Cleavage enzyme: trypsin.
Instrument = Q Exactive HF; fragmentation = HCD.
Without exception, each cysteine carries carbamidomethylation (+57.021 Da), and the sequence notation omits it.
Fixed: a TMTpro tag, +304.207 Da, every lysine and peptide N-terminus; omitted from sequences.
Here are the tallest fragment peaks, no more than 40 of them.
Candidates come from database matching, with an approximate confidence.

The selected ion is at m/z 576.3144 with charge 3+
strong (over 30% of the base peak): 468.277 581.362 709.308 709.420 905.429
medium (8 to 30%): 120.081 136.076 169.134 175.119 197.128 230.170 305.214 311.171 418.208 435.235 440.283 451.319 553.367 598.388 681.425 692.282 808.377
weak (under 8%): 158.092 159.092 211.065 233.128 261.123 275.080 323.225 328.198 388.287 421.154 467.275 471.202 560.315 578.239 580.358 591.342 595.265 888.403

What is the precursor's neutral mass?
1725.921 Da, the result of (m/z minus 1.00728) times 3.

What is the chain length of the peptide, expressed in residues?
It contains 11 residues.

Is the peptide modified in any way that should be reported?
Modifications to report: none.

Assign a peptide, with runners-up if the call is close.
YLQIPVNCPYR 0.99

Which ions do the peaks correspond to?
y(1) at 175.12, y(3) at 435.24, y(4) at 595.27, y(5) at 709.31, y(6) at 808.38, y(7) at 905.43, b(1) at 468.28, b(2) at 581.36, b(3) at 709.42, y(1)-NH3 at 158.09, y(3)-NH3 at 418.21, y(4)-NH3 at 578.24, y(5)-NH3 at 692.28, y(7)-NH3 at 888.40, a(1) at 440.28, a(2) at 553.37, a(3) at 681.43, int. PV-CO at 169.13, int. PV at 197.13, int. PY-CO at 233.13, int. PY at 261.12, int. NC at 275.08, int. PVN at 311.17, int. CPY at 421.15, int. PVNC at 471.20, imm. Y at 136.08, intact tag at 305.21

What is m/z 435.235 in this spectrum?
At m/z 435.235: y(3), corresponding to the last 3 residues (PYR), charge 1+.